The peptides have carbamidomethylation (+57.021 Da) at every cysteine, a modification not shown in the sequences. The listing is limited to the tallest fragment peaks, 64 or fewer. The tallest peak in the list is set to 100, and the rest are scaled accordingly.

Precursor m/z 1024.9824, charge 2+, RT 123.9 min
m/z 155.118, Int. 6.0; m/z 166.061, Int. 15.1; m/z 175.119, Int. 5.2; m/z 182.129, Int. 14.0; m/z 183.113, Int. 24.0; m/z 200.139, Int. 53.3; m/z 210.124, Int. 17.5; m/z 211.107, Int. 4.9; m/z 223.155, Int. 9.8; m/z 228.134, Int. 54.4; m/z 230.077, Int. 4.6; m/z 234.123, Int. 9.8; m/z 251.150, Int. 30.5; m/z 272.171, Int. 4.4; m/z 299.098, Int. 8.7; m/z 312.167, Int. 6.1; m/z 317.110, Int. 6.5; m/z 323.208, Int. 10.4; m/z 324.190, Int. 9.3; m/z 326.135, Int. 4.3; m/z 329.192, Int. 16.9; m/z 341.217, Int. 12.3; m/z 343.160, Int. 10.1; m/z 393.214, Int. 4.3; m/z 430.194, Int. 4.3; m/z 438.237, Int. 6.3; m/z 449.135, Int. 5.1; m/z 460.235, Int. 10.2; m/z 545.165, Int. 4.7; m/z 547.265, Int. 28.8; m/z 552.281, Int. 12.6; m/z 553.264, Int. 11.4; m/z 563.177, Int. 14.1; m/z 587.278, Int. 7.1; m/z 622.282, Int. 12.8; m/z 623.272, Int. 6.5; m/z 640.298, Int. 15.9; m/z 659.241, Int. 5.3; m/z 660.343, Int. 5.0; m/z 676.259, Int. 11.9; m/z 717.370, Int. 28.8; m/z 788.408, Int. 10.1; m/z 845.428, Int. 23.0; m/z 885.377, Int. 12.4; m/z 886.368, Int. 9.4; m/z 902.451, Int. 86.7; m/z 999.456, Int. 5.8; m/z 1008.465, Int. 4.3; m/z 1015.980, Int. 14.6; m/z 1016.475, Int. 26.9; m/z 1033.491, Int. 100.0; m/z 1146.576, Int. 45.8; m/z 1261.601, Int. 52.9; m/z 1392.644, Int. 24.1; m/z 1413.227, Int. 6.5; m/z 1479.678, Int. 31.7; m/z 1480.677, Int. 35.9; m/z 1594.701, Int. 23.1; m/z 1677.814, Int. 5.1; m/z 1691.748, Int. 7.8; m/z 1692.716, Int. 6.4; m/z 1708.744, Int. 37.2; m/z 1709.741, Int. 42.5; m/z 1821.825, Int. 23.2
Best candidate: QVINDSMDIMGGAGISMGPR
Reliability: 0.99
Formula: C83H141N25O29S3 | Monoisotopic mass: 2047.9489 Da | Error: +0.6 ppm | Share of listed intensity explained: 82% | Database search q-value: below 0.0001 | Species: Bdellovibrio bacteriovorus | Neutral mass: 2047.950 Da
Explained peaks:
* 175.119 = y1
* 200.139 = a2
* 210.124 = b2-H2O
* 211.107 = b2-NH3
* 228.134 = b2
* 230.077 = internal ND
* 272.171 = y2
* 299.098 = internal NDS-H2O
* 312.167 = y3-NH3
* 317.110 = internal NDS
* 323.208 = b3-H2O
* 324.190 = b3-NH3
* 329.192 = y3
* 341.217 = b3
* 343.160 = internal IND
* 430.194 = internal INDS
* 438.237 = b4-NH3
* 449.135 = internal DSMD
* 460.235 = y4
* 547.265 = y5
* 552.281 = b5-H2O
* 553.264 = b5-NH3
* 640.298 = b6-NH3
* 660.343 = y6
* 717.370 = y7
* 788.408 = y8
* 845.428 = y9
* 885.377 = b8-H2O
* 886.368 = b8-NH3
* 902.451 = y10
* 1015.980 = parent-H2O²⁺
* 1016.475 = b9
* 1033.491 = y11
* 1146.576 = y12
* 1261.601 = y13
* 1392.644 = y14
* 1479.678 = y15
* 1480.677 = y15 iso1
* 1594.701 = y16
* 1708.744 = y17
* 1709.741 = y17 iso1
* 1821.825 = y18

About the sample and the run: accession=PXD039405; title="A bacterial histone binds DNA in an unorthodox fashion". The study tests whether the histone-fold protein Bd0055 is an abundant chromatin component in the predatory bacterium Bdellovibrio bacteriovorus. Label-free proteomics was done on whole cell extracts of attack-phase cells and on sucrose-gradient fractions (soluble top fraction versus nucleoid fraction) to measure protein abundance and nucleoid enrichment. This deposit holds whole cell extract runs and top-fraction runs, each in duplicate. Recorded for this sample: organism: Bdellovibrio bacteriovorus; material: cells; extract: whole cell extract; method: Q Exactive, HCD, 120 min gradient. Protein digestion was performed with trypsin. The spectra were recorded with HCD fragmentation.